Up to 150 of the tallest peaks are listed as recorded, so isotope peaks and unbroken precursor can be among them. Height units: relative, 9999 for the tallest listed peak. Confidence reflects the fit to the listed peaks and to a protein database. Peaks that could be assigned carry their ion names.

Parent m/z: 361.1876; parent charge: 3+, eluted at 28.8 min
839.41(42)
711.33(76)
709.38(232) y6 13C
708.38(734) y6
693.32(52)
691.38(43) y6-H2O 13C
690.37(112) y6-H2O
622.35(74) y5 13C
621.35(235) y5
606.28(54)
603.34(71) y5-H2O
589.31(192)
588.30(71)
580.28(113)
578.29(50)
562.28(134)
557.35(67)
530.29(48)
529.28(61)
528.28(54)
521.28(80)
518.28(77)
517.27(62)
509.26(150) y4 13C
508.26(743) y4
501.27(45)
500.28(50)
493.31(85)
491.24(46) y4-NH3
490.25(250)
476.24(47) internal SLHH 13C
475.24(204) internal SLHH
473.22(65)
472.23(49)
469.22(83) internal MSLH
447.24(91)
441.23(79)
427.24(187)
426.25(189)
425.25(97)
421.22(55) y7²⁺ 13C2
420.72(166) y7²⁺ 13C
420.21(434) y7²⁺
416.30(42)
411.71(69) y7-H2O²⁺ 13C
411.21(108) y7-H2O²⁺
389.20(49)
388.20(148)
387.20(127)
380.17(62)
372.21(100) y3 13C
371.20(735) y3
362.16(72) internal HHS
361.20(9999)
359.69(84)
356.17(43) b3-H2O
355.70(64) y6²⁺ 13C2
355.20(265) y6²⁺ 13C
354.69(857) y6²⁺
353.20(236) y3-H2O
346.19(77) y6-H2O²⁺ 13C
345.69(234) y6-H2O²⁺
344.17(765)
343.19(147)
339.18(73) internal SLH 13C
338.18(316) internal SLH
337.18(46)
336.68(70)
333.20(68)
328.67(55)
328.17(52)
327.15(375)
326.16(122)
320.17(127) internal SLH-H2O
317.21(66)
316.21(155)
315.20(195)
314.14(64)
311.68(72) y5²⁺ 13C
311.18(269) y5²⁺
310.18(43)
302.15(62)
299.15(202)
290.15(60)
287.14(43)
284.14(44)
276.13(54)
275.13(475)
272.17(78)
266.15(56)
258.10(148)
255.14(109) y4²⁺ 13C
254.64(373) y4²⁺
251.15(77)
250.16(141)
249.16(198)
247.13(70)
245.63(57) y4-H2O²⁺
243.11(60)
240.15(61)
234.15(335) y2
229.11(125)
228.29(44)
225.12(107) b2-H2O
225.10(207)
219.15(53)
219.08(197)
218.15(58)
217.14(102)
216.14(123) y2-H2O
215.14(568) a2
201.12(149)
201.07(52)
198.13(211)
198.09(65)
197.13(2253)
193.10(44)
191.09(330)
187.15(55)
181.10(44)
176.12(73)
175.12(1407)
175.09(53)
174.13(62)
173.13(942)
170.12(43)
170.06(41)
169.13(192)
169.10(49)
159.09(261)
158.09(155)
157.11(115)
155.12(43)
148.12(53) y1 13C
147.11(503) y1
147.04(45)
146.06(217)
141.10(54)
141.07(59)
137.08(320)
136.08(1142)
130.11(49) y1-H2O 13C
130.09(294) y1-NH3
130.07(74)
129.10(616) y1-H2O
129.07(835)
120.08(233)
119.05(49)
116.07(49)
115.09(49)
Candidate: EIMSLHHSK (confident)
PTMs: none
Theoretical neutral mass: 1080.5386 Da
Error: +2.2 ppm
Explained intensity: 27%

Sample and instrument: Derived from Bombyx mori. Recorded for this sample: material: whole animal; time: pupa, day 3 post-pupation; stage: pupa. Digestion protease: trypsin. Fragmentation by HCD; spectra measured on Orbitrap Exploris 480.